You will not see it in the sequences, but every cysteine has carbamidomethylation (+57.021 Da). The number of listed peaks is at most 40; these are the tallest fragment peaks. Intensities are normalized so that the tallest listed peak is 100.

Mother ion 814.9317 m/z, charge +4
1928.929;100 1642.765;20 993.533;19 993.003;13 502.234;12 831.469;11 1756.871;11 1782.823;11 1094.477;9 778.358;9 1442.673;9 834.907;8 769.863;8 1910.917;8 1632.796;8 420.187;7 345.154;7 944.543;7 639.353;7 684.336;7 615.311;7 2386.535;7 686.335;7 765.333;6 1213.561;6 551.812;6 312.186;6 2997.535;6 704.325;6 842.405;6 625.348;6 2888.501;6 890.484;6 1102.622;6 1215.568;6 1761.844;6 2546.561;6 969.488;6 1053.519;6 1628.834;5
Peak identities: 639.353 y11^2+, 1928.929 y17, 831.469 b8, 944.543 b9, 1102.622 b11, 551.812 b11^2+, 1910.917 y17-H2O, 2997.535 y27-H2O
Interpretation: AAVQYGKLLSALLPAEHCGIHTGSLFFIDK
Match confidence: 0.60
Other candidates: something else - 0.40
Observed mass: 3255.698 Da

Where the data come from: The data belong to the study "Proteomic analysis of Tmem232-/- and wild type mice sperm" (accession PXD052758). The sample was obtained from Mus musculus. The sample: material: sperm from caudal epididymis; time: 8 weeks old; multiplexed genotypes: Tmem232 knockout and wild type. Protease used: trypsin. Mass spectrometer: timsTOF Pro. Where isotope peaks gave a fragment's charge, it was converted to its singly charged m/z.